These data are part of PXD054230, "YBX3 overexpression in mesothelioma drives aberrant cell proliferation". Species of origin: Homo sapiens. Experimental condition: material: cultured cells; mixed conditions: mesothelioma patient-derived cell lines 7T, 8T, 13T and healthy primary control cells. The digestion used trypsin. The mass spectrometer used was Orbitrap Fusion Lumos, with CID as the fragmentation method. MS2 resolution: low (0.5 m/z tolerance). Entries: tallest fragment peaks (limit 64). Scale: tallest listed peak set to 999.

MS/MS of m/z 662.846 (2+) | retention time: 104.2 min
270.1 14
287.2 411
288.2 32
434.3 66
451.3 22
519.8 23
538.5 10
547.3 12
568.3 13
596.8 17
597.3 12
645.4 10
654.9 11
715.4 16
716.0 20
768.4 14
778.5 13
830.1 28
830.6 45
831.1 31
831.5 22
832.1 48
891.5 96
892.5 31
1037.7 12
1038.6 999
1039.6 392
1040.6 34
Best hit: [TMTpro]-YFYLFPGN
Assignment confidence: 90%
Theoretical neutral mass: 1323.6824 Da; Matched intensity: 82%; Cleavages seen: 3 of 7; Residues the ladder does not order: Y1-Y3, P6-N8
Peak identities:
- 287.2: y3
- 434.3: y4
- 778.5: b3
- 891.5: b4
- 892.5: b4 M+1
- 1038.6: b5
- 1039.6: b5 M+1